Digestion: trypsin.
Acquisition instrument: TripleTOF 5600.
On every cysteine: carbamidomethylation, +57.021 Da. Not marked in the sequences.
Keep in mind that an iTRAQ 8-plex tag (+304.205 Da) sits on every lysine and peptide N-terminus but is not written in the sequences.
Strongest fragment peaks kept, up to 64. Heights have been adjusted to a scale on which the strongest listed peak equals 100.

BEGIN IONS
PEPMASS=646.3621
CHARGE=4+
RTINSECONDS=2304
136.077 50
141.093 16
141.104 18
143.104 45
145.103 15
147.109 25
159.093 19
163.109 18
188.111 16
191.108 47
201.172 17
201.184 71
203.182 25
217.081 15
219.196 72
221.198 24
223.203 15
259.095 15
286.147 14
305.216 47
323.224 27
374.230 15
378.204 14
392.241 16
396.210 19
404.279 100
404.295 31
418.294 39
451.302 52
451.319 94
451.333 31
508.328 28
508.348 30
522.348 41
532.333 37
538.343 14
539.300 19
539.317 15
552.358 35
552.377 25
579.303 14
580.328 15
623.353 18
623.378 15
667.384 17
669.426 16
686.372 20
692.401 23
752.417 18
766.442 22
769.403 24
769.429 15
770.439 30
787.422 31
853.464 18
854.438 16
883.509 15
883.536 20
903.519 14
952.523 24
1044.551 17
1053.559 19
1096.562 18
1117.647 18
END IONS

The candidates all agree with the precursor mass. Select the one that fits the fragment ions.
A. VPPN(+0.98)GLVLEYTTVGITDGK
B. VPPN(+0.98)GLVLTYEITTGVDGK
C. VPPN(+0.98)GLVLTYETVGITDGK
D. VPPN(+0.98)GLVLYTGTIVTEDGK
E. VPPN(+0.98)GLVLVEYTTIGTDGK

The answer is D. Tally of matched b and y ions: 6 for A, 6 for B, 6 for C, 9 for D and 6 for E.

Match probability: 95%
Fragment assignments: 136.077 -> imm. Y, 305.216 -> whole tag, 378.204 -> int. LYT, 404.279 -> b1, 451.319 -> y1, 508.348 -> y2, 623.378 -> y3, 752.417 -> y4, 770.439 -> b5, 853.464 -> y5, 883.509 -> b6, 952.523 -> y6